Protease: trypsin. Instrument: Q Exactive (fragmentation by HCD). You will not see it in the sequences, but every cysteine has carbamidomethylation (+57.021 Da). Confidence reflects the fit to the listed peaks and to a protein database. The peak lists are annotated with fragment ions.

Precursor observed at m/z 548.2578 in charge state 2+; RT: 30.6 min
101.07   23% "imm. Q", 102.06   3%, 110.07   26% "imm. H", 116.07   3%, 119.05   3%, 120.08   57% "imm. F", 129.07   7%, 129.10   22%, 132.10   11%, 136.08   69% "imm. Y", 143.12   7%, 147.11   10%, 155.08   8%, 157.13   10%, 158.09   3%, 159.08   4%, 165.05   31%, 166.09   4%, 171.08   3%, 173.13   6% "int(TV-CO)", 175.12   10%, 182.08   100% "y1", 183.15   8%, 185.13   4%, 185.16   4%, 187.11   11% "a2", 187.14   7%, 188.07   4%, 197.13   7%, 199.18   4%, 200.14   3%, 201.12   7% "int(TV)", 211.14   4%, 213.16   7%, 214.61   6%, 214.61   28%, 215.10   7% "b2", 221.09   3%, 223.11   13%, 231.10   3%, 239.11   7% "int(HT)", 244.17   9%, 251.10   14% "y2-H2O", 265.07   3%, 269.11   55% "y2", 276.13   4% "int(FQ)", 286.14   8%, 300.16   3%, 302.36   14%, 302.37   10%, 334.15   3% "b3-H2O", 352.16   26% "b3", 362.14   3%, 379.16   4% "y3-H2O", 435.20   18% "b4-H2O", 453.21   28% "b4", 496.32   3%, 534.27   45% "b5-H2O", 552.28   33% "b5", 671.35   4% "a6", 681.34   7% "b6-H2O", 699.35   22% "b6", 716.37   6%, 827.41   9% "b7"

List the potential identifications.
DVHTVFQSY (near certain)

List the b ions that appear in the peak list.
b2, b3, b4, b5, b6 and b7.

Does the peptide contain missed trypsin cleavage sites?
Missed cleavages: none.

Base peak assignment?
The identity of the m/z 182.08 peak is y1: the last residue (Y), charge 1+.